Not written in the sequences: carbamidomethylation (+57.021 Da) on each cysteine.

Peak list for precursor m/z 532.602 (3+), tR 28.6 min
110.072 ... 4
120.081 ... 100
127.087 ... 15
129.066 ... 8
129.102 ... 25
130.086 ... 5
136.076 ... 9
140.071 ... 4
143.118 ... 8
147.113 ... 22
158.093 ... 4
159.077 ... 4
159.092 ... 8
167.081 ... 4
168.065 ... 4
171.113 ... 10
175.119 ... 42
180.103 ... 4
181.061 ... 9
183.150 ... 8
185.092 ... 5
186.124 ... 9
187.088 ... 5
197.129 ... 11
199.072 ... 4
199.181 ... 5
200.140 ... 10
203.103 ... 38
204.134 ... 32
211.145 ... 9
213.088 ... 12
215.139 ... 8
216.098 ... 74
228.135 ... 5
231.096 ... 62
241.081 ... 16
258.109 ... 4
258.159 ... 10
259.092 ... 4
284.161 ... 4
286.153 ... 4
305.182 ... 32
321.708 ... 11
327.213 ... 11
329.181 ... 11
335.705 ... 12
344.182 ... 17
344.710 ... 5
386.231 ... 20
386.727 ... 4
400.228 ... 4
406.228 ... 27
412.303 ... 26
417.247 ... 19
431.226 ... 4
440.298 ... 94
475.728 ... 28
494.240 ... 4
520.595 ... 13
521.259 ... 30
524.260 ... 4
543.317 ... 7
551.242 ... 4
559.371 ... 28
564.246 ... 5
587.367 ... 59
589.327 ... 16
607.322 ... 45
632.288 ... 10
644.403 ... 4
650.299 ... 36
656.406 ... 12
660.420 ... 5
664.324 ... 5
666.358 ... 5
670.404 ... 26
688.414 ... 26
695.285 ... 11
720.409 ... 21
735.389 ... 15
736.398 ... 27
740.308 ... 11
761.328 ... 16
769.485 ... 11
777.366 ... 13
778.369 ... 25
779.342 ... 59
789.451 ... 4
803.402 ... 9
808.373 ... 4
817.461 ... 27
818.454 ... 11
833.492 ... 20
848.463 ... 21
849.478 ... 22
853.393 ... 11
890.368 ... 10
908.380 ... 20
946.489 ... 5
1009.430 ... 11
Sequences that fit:
- RIGIFTEEEDTTGK | firm
Elemental formula: C68H110N18O26
Share of listed intensity explained: 56%
Cleavages seen: 11 of 13
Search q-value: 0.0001
Source protein: Calcium-transporting ATPase (PSYICH_LOCUS15424, A0A9P0DBF1)
Protein positions: 637-650
Identified fragments: Imm-F (120.081) | b4 (440.298) | internal-TE (231.096) | b5 (587.367) | y7 (779.342) | internal-TT (203.103) | y6 (650.299) | y2 (204.134) | y3 (305.182) | y5 (521.259) | a5 (559.371) | b7 (817.461) | y4 (406.228) | b6-H2O (670.404) | b6 (688.414) | a4 (412.303) | y1-H2O (129.102) | y1 (147.113) | y8 (908.380) | internal-EE-H2O (241.081) | y7-H2O (761.328) | b2-NH3++ (127.087) | b6-H2O++ (335.705) | internal-TE-H2O (213.088) | b3 (327.213) | y9 (1009.430) | y6-H2O (632.288) | y8-H2O (890.368) | internal-IG (171.113) | y2-H2O (186.124) | internal-IG-CO (143.118) | y1-NH3 (130.086) | internal-TT-H2O (185.092) | b6++ (344.710) | a6 (660.420) | b7-H2O++ (400.228) | internal-EE (259.092) | internal-TG (159.077)

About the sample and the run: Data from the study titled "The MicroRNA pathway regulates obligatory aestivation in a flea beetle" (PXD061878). The sample was sourced from Psylliodes chrysocephalus. Conditions of this sample: material: whole body, adult females (pool of 4). Protein digestion was performed with trypsin. Precursors were fragmented using HCD; instrument: Q Exactive.